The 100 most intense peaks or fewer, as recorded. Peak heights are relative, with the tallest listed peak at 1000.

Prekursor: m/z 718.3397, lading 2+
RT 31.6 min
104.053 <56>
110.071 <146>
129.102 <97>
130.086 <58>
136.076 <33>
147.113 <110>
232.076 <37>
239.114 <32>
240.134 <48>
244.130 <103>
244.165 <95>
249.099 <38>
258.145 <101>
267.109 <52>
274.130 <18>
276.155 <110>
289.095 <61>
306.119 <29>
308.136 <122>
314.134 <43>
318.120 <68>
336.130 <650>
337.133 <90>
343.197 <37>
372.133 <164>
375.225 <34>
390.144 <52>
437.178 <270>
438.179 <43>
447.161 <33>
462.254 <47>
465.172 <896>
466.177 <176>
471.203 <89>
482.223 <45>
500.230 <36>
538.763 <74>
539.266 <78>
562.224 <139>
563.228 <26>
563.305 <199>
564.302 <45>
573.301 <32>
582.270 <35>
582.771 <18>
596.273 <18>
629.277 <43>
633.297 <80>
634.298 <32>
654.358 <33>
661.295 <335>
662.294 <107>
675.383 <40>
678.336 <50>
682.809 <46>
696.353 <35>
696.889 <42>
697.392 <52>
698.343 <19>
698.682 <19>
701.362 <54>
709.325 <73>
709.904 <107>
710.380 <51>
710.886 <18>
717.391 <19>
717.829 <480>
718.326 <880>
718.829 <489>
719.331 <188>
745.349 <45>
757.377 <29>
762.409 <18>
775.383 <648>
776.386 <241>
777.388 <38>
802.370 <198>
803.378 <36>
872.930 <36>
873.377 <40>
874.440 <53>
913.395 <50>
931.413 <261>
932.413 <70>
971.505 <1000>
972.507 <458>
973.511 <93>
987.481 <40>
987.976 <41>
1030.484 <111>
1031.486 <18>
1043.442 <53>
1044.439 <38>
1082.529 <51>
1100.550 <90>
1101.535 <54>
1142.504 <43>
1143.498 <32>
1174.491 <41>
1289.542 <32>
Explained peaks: 110.071: immonium H | 129.102: y1-H2O | 130.086: y1-NH3 | 147.113: y1 | 239.114: HE-CO internal | 249.099: HE-H2O internal | 258.145: y2-H2O | 267.109: HE internal | 276.155: y2 | 308.136: a3 | 314.134: PDT internal | 318.120: b3-H2O | 336.130: b3 | 337.133: b3 iso1 | 375.225: y3 | 437.178: a4 | 438.179: a4 iso1 | 447.161: b4-H2O | 462.254: y4 | 465.172: b4 | 466.177: b4 iso1 | 562.224: b5 | 563.228: b5 iso1 | 563.305: y5 | 629.277: PDTSVE internal | 633.297: a6 | 634.298: a6 iso1 | 661.295: b6 | 662.294: b6 iso1 | 678.336: y6 | 709.325: p-H2O^2+ | 757.377: y7-H2O | 775.383: y7 | 776.386: y7 iso1 | 777.388: y7 iso2 | 873.377: b8 | 874.440: y8 | 971.505: y9 | 972.507: y9 iso1 | 973.511: y9 iso2 | 1043.442: b10-H2O | 1044.439: b10-H2O iso1 | 1082.529: y10-H2O | 1100.550: y10 | 1142.504: b11-H2O | 1143.498: b11-H2O iso1 | 1289.542: b12
Call: [Gln->pyro-Glu]-QSHEPVPDTSVEK
ID confidence: almost certain, 99%
Modified residues: cyclisation to pyroglutamate on the N-terminus; Theoretical neutral mass: 1434.6627 Da; Mass error: +1.5 ppm; Intensity explained: 60%; Protein: YEATS domain-containing protein 2 (YEATS2, Q9ULM3); Position in protein: 371-383; Neutral mass: 1434.665 Da; Residues the ladder does not order: Q1-H3

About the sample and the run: The biological source of the sample is Homo sapiens. The sample: strain: U2OS; treatment: untreated; time: 0 h; extract: His10-SUMO-2 conjugate purification (denaturing). The digestion used trypsin. Fragmentation | HCD.